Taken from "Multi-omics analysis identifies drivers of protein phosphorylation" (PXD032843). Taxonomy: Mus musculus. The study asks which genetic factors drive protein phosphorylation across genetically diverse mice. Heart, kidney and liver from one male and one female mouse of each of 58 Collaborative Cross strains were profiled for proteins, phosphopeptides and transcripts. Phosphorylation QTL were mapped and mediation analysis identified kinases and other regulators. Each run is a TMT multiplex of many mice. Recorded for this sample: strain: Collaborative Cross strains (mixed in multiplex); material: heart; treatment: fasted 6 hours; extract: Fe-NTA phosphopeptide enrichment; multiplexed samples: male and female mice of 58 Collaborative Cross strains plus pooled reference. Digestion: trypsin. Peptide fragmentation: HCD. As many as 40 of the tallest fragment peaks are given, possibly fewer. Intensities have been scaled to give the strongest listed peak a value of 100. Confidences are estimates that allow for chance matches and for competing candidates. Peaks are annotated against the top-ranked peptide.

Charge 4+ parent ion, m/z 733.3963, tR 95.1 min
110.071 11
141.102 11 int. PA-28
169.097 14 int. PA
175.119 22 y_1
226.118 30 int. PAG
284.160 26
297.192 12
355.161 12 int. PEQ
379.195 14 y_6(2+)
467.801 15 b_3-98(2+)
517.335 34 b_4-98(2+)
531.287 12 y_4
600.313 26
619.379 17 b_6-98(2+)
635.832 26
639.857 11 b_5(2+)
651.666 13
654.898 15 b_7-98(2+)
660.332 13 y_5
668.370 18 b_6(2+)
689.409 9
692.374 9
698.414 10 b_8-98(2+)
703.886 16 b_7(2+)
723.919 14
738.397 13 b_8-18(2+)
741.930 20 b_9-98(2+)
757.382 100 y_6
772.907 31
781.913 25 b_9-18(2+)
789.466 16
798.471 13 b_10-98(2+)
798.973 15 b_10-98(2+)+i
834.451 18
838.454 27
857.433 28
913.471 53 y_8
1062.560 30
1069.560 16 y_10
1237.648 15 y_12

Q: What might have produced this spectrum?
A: [+304.2071]-K[+304.2071]QS[+79.9663]VFGASSLPAGVGVPEQLDR [near certain]